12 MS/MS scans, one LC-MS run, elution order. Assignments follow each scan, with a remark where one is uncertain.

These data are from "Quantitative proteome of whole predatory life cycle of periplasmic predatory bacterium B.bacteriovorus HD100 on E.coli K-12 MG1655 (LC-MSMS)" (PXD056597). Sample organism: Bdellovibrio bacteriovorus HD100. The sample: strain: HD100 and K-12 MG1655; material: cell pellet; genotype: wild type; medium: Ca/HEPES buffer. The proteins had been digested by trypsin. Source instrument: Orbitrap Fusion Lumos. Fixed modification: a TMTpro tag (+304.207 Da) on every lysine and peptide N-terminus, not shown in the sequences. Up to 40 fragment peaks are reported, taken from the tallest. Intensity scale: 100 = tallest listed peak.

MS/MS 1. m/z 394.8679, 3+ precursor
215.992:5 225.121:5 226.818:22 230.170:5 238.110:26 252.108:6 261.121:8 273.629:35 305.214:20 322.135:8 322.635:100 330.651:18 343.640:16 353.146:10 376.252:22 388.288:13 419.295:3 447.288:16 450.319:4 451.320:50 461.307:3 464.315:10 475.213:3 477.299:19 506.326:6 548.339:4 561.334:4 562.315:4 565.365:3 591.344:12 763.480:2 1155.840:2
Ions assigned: -
Call: none found

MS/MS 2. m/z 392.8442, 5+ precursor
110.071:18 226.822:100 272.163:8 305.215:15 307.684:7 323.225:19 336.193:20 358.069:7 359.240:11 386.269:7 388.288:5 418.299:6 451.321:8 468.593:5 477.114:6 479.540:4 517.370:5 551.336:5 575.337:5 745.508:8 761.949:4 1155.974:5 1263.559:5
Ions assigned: -
Call: no peptide assigned

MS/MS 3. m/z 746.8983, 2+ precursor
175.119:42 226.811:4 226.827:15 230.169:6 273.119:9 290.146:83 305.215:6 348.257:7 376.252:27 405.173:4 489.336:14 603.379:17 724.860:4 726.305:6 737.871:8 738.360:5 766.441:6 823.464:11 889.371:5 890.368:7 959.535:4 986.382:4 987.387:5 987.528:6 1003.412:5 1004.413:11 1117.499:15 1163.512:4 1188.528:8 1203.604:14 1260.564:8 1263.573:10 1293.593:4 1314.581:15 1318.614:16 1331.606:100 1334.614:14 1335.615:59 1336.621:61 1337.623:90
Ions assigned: -
Call: no reliable match
Seems to contain ions of: AINYGYTDDR (2+, m/z 746.37): y1 175.119, y2 290.146, y3 405.173, b2 489.336, b3 603.379, y6 726.305, b4 766.441, b5 823.464, y7 889.371, y8 1003.412

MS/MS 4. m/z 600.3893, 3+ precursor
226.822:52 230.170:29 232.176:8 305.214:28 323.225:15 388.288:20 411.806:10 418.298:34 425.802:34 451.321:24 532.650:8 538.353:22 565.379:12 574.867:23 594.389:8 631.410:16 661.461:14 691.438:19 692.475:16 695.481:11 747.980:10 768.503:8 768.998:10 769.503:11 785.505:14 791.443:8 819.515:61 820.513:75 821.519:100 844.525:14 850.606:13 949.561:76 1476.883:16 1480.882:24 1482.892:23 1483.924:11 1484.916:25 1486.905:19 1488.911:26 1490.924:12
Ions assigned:
y2 +KS	538.353
y6	949.561
y7++ +K	691.438
b1 +L	418.298
b2 +K	850.606
b2++	425.802
b5++ +PSN	574.867
b6++ +I	631.410
p-H2O+++	594.389
PSNIK internal	844.525
intact tag	305.214
Call: LKPSNIKS (prob. 0.55); else anything else (prob. 0.45)

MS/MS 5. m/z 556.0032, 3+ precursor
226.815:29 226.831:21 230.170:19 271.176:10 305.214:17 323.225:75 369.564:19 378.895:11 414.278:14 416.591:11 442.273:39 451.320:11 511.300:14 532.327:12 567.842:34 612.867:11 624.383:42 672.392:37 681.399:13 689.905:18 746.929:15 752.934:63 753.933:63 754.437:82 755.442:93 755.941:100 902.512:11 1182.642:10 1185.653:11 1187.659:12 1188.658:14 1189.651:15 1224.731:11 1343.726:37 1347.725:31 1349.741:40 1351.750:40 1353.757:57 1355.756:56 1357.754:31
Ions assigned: -
Call: unassigned

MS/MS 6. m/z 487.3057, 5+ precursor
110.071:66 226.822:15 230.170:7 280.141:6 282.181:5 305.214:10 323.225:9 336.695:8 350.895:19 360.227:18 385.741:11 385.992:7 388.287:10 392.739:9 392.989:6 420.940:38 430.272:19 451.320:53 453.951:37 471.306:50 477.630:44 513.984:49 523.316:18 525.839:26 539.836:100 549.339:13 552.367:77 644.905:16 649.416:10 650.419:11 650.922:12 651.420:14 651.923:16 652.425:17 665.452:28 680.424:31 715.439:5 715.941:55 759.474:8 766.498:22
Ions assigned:
y1 +K	451.320
y2 +T	552.367
y3 +L	665.452
y4 +T	766.498
b3++ +FKG	471.306
b4++ +H	539.836
b4+++	360.227
b6++ +PI	644.905
b6+++	430.272
b7++ +A	680.424
b7+++	453.951
b8++ +A	715.941
b8+++	477.630
b9+++ +H	523.316
AAH internal	280.141
PIA internal	282.181
Imm-H	110.071
intact tag	305.214
Call: FKGHPIAAHVTLTK (prob. 0.98)
Protein match: PhoH-like ATPase (phoH, Q6MPT0)
Species: Bdellovibrio bacteriovorus

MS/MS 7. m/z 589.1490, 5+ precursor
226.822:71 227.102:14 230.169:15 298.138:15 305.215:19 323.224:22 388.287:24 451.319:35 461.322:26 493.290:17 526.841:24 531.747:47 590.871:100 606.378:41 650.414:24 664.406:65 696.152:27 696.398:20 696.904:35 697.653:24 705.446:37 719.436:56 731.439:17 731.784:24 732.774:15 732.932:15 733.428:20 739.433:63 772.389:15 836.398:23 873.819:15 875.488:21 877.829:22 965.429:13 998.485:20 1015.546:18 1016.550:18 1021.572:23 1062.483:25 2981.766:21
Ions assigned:
y1 +K	451.319
y4 +PGN	719.436
y8++	739.433
y8+++	493.290
b3++ +KLA	461.322
b4++ +M	526.841
b5++ +Q	590.871
b6++ +F	664.406
b7++ +H	732.932
intact tag	305.215
b7++ isotope	733.428
Call: KLAMQFHPDKNPGNK (prob. 0.98)
Protein match: Chaperone protein DnaJ (dnaJ, Q6MNG0)
Species: Bdellovibrio bacteriovorus
Probable second peptide in the scan: ISTVPEAVEM[+15.9949]QSR (3+, m/z 589.65): b3 606.378, b4 705.446, y8 965.429, y9 1062.483

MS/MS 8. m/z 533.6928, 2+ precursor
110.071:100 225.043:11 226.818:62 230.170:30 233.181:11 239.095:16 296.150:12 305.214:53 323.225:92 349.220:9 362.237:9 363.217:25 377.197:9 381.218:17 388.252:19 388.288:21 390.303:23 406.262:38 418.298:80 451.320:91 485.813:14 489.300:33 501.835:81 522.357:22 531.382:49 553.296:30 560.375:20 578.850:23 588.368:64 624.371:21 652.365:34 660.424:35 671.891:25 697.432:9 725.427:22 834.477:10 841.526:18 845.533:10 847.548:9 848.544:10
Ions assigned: -
Call: unassigned

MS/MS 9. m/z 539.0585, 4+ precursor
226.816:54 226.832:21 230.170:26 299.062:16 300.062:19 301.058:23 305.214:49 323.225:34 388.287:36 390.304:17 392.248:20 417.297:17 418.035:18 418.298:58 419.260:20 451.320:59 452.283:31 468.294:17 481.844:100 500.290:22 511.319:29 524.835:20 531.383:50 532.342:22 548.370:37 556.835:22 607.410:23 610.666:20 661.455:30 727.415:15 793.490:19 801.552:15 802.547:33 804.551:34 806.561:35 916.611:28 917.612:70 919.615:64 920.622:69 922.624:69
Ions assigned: -
Call: unassigned

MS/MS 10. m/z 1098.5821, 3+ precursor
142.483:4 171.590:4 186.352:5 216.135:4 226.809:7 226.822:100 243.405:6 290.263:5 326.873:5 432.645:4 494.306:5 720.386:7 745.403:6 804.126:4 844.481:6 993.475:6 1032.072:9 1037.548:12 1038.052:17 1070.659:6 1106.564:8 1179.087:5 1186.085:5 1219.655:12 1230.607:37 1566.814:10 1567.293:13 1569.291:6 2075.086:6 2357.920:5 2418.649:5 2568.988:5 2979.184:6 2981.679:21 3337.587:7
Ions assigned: -
Call: no reliable match

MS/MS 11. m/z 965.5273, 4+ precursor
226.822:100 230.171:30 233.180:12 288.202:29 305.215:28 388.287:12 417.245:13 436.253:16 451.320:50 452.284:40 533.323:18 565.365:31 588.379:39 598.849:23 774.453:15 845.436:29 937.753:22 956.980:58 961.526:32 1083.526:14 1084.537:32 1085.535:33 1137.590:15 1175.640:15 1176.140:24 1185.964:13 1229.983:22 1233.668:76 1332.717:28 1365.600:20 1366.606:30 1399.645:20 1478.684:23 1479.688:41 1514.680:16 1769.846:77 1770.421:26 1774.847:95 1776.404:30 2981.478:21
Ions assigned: -
Call: no confident match

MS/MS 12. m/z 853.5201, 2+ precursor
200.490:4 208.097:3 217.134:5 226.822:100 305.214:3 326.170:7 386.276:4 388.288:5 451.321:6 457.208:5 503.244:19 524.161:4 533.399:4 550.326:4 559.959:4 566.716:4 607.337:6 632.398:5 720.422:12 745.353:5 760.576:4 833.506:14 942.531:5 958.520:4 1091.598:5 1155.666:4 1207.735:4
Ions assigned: -
Call: none found